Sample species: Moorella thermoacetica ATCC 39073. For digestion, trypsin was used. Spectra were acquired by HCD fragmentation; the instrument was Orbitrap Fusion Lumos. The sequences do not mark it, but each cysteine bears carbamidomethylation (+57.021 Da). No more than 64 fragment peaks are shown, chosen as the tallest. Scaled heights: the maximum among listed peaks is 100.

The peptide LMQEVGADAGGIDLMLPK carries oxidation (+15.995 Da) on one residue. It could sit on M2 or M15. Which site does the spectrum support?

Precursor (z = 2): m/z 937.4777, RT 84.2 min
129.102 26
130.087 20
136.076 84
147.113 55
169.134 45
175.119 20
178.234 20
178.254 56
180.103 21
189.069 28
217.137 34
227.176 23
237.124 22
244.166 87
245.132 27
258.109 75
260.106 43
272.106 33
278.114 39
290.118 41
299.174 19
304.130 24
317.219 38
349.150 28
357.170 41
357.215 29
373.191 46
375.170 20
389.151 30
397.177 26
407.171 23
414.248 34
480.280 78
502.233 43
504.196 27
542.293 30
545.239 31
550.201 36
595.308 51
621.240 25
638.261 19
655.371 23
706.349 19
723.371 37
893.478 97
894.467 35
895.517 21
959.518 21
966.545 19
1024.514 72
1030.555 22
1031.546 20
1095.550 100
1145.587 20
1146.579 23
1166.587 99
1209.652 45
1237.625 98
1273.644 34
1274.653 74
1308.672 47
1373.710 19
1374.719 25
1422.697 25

When tested against b3 at 373.191, b4 at 502.233 and y13 at 1273.644, the placement at M15 holds and the placement at M2 does not. The modification is assigned to M15: LMQEVGADAGGIDLM[Oxidation]LPK.

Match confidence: very strong
Identified fragments: 129.102 [y1-18], 130.087 [y1-17], 147.113 [y1], 217.137 [a2], 244.166 [y2], 245.132 [b2], 373.191 [b3], 502.233 [b4], 959.518 [y9], 1030.555 [y10], 1145.587 [y11], 1209.652 [y13-64], 1273.644 [y13]
Probable co-eluting peptide: MGTYNAAAAMGLQDYGIK, 2+, precursor 937.94. Ions: 189.069 [b2], 290.118 [b3], 317.219 [y3], 480.280 [y4], 595.308 [y5], 638.261 [b6], 723.371 [y6], 893.478 [y8], 1024.514 [y9], 1095.550 [y10], 1166.587 [y11], 1237.625 [y12], 1422.697 [y14]